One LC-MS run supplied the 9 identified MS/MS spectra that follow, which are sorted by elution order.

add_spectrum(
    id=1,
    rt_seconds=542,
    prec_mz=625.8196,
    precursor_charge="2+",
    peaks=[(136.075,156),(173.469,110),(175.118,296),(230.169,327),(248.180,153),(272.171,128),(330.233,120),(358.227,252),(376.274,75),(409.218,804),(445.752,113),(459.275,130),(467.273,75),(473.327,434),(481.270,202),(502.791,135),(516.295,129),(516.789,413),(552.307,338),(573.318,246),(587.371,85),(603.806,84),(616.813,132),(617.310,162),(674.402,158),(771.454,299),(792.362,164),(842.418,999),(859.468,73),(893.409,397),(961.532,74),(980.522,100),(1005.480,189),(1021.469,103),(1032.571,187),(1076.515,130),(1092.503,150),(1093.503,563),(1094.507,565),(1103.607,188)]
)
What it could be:
  (tmt)-QTGGPGDYAR: 0.99
Share of listed intensity explained: 49%; Protein: Elongation factor G, mitochondrial (MEF1, G0SBX5); Location: 1091-1100; Stretches of unproven order: P5-D7
Fragment assignments: 175.118 -> y1, 409.218 -> y3, 792.362 -> y8, 893.409 -> y9, 358.227 -> b1, 459.275 -> b2, 516.295 -> b3, 573.318 -> b4, 842.418 -> b7, 1005.480 -> b8, 1076.515 -> b9, 330.233 -> a1, 616.813 -> precursor-H2O(2+), 617.310 -> precursor-NH3(2+), 136.075 -> Imm-Y, 230.169 -> whole tag

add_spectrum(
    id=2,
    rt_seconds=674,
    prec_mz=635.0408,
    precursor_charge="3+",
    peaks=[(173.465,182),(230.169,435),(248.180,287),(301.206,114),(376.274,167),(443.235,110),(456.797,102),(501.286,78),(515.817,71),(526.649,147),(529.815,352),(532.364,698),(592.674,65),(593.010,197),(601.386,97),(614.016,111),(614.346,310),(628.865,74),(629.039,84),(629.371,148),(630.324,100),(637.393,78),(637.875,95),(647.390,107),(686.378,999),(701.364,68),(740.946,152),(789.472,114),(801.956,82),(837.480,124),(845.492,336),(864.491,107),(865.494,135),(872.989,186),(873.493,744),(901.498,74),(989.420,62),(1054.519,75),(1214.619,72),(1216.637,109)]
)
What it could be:
  (tmt)-AAEEAK(tmt)PTDGVK(tmt): 0.99
Share of listed intensity explained: 51%; Protein: AMP-activated protein kinase glycogen-binding domain-containing protein (CTHT_0046280, G0S9L1); Location: 471-482; Stretches of unproven order: A2-E3, P7-T8, G10-V11
Fragment assignments: 376.274 -> y1, 532.364 -> y3, 647.390 -> y4, 845.492 -> y6, 637.393 -> y8(2+), 801.956 -> y11(2+), 301.206 -> b1, 501.286 -> b3, 630.324 -> b4, 701.364 -> b5, 529.815 -> b6(2+), 628.865 -> b8(2+), 686.378 -> b9(2+), 629.039 -> precursor-H2O(3+), 230.169 -> whole tag, 629.371 -> precursor-H2O(3+)+i

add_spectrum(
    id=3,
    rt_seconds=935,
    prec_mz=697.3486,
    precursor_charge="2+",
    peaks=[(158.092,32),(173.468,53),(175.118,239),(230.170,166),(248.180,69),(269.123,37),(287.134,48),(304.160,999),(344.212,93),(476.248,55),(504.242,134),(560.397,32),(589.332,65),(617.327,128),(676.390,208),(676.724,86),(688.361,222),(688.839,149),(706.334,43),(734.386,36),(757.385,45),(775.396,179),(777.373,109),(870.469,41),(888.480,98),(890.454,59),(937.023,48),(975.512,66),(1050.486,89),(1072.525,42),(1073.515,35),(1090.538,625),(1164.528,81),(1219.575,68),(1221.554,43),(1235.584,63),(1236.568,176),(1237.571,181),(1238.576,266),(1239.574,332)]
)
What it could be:
  (tmt)-NC(cam)IASLSDER: 0.99
Share of listed intensity explained: 69%; Protein: ferric-chelate reductase (NADPH) (CTHT_0039940, G0S8Q2); Location: 591-600; Stretches of unproven order: none
Fragment assignments: 175.118 -> y1, 304.160 -> y2, 706.334 -> y6, 777.373 -> y7, 890.454 -> y8, 1050.486 -> y9, 344.212 -> b1, 504.242 -> b2, 617.327 -> b3, 688.361 -> b4, 775.396 -> b5, 888.480 -> b6, 975.512 -> b7, 1090.538 -> b8, 1219.575 -> b9, 158.092 -> y1-NH3, 287.134 -> y2-NH3, 757.385 -> b5-H2O, 870.469 -> b6-H2O, 1072.525 -> b8-H2O, 1073.515 -> b8-NH3, 476.248 -> a2, 589.332 -> a3, 688.839 -> precursor-NH3(2+), 230.170 -> whole tag

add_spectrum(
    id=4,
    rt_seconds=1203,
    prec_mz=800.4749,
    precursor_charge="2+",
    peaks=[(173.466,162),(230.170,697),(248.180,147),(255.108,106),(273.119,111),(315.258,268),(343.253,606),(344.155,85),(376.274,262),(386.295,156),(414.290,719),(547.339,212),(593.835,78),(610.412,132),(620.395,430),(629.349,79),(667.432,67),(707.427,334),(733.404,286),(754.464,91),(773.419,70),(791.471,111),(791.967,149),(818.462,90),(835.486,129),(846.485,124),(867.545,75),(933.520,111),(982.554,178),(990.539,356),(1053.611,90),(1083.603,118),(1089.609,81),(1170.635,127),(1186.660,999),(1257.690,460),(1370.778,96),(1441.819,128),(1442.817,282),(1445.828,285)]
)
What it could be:
  (tmt)-LAPVGSLGEGNK(tmt): 0.99
Share of listed intensity explained: 68%; Protein: Cleavage and polyadenylation specificity factor subunit 5 (CTHT_0025930, G0S693); Location: 121-132; Stretches of unproven order: G8-E9, G10-N11
Fragment assignments: 376.274 -> y1, 547.339 -> y3, 733.404 -> y5, 846.485 -> y6, 933.520 -> y7, 990.539 -> y8, 1089.609 -> y9, 1186.660 -> y10, 593.835 -> y10(2+), 1257.690 -> y11, 629.349 -> y11(2+), 343.253 -> b1, 414.290 -> b2, 610.412 -> b4, 667.432 -> b5, 754.464 -> b6, 867.545 -> b7, 1053.611 -> b9, 315.258 -> a1, 386.295 -> a2, 791.471 -> precursor-H2O(2+), 791.967 -> precursor-NH3(2+), 230.170 -> whole tag

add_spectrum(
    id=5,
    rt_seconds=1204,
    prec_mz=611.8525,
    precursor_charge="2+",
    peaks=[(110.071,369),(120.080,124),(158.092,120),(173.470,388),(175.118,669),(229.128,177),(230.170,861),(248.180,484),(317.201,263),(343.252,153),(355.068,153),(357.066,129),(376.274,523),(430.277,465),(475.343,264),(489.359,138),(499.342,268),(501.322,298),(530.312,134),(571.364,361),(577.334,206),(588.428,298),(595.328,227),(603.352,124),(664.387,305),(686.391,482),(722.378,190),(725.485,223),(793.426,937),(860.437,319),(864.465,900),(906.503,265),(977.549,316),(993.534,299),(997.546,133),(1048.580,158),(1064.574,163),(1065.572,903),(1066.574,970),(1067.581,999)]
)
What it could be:
  (tmt)-SIAYEALAR: 0.99
Share of listed intensity explained: 40%; Protein: LAA1-like C-terminal TPR repeats domain-containing protein (CTHT_0027080, G0S6W2); Location: 968-976; Stretches of unproven order: I2-A3
Fragment assignments: 175.118 -> y1, 430.277 -> y4, 722.378 -> y6, 906.503 -> y8, 317.201 -> b1, 501.322 -> b3, 664.387 -> b4, 793.426 -> b5, 864.465 -> b6, 977.549 -> b7, 1048.580 -> b8, 158.092 -> y1-NH3, 229.128 -> y2-NH3, 230.170 -> whole tag

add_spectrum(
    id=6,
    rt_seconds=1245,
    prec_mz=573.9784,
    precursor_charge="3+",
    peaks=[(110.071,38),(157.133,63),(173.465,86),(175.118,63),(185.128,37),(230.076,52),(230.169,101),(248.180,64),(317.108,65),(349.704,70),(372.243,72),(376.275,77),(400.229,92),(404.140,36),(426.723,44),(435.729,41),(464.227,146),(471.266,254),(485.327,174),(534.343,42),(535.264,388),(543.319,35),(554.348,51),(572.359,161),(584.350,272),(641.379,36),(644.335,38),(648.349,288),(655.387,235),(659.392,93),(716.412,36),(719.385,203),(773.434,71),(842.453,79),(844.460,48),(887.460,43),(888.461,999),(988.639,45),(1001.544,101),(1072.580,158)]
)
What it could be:
  (tmt)-AALSSGGDLAIAAM(ox)AR: 0.99
Share of listed intensity explained: 84%; Protein: pyridoxal 5'-phosphate synthase (glutamine hydrolyzing) (CTHT_0037170, G0S7V9); Location: 186-201; Stretches of unproven order: A1-A2, A13-A15
Fragment assignments: 175.118 -> y1, 464.227 -> y4, 535.264 -> y5, 648.349 -> y6, 719.385 -> y7, 372.243 -> b2, 485.327 -> b3, 572.359 -> b4, 659.392 -> b5, 716.412 -> b6, 773.434 -> b7, 888.461 -> b8, 1001.544 -> b9, 1072.580 -> b10, 400.229 -> y4-CH4SO, 471.266 -> y5-CH4SO, 584.350 -> y6-CH4SO, 655.387 -> y7-CH4SO, 554.348 -> b4-H2O, 641.379 -> b5-H2O, 157.133 -> internal AL-CO, 185.128 -> internal AL, 230.076 -> internal GGD, 317.108 -> internal SGGD, 230.169 -> whole tag

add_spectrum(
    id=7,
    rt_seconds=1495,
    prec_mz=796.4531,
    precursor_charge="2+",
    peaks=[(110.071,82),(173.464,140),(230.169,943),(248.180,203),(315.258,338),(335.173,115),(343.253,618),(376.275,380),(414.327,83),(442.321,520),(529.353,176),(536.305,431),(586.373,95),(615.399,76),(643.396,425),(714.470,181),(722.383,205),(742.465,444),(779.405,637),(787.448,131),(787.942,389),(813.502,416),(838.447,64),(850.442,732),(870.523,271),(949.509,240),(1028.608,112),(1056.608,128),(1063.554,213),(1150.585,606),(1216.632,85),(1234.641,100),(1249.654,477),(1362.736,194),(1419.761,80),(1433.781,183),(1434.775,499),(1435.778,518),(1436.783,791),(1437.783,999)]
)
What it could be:
  (tmt)-LVSNVAGWC(cam)K(tmt): 0.99
Share of listed intensity explained: 70%; Protein: Beta-glucosidase cel3A (CTHT_0046670, G0S9P9); Location: 554-563; Stretches of unproven order: none
Fragment assignments: 376.275 -> y1, 536.305 -> y2, 722.383 -> y3, 779.405 -> y4, 850.442 -> y5, 949.509 -> y6, 1063.554 -> y7, 1150.585 -> y8, 1249.654 -> y9, 343.253 -> b1, 442.321 -> b2, 529.353 -> b3, 643.396 -> b4, 742.465 -> b5, 813.502 -> b6, 870.523 -> b7, 1056.608 -> b8, 1216.632 -> b9, 315.258 -> a1, 414.327 -> a2, 615.399 -> a4, 714.470 -> a5, 1028.608 -> a8, 787.448 -> precursor-H2O(2+), 787.942 -> precursor-NH3(2+), 230.169 -> whole tag

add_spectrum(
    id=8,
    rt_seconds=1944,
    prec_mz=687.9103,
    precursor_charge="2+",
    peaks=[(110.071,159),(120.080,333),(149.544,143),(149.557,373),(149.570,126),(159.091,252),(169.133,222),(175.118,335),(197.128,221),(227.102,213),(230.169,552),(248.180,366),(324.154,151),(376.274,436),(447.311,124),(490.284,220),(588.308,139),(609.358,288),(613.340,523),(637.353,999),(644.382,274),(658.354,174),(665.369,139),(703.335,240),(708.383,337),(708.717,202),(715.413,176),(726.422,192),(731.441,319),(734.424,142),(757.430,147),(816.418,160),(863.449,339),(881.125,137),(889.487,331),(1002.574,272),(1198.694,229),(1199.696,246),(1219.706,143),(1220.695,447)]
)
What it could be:
  (tmt)-SVIDALTSIAR: 0.90
Share of listed intensity explained: 15%; Protein: Mitochondrial 2-oxoglutarate/malate carrier protein (CTHT_0042630, G0SAK7); Location: 169-179; Stretches of unproven order: S1-D4, L6-A10
Fragment assignments: 175.118 -> y1, 731.441 -> y7, 644.382 -> b4, 715.413 -> b5, 230.169 -> whole tag

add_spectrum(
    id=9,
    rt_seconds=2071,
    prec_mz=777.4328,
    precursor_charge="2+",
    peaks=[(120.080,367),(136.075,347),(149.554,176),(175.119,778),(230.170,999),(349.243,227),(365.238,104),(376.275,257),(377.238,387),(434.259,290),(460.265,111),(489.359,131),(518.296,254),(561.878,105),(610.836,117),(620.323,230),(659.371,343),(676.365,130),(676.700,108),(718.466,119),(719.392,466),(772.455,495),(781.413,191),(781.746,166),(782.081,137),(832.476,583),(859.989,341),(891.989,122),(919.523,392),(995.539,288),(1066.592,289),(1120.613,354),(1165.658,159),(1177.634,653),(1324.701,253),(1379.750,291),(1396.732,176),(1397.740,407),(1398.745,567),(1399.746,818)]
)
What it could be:
  (tmt)-FGPGAIFFVVDR: 0.99
Share of listed intensity explained: 47%; Protein: Uncharacterized protein (CTHT_0052510, G0SDP5); Location: 462-473; Stretches of unproven order: P3-A5, V10-D11
Fragment assignments: 175.119 -> y1, 1120.613 -> y10, 1177.634 -> y11, 377.238 -> b1, 434.259 -> b2, 659.371 -> b5, 772.455 -> b6, 919.523 -> b7, 1066.592 -> b8, 1165.658 -> b9, 1379.750 -> b11, 349.243 -> a1, 120.080 -> Imm-F, 230.170 -> whole tag

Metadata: Sampled organism(s): Thermochaetoides thermophila. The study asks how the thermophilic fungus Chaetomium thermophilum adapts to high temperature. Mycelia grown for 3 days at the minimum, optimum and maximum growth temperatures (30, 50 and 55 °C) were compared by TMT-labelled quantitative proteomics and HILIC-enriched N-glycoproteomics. The proteins had been digested by trypsin. Data were collected with HCD fragmentation on Q Exactive Plus.